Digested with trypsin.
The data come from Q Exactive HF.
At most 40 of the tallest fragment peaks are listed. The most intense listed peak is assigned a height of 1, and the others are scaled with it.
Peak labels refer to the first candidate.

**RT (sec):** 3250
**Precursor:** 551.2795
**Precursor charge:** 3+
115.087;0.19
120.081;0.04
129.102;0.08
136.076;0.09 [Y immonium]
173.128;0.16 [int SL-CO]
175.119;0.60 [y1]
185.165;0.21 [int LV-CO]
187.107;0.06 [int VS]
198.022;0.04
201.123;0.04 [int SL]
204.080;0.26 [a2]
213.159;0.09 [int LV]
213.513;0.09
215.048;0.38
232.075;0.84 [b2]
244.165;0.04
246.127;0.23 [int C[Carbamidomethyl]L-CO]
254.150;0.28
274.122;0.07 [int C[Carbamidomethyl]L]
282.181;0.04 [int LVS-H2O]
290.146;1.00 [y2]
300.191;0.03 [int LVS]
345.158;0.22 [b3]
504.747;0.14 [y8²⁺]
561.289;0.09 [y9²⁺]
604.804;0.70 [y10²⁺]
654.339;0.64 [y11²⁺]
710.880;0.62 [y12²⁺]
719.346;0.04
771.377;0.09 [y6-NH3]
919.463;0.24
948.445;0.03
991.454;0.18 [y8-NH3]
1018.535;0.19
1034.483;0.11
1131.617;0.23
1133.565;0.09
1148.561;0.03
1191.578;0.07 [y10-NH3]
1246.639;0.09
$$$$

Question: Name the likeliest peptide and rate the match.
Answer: AC[Carbamidomethyl]LVSLGYNIRDDR (confident, 99%)

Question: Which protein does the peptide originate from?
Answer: F-actin cross-linking protein (DPMN_090261, A0A9D4KXE1), residues 771 to 784.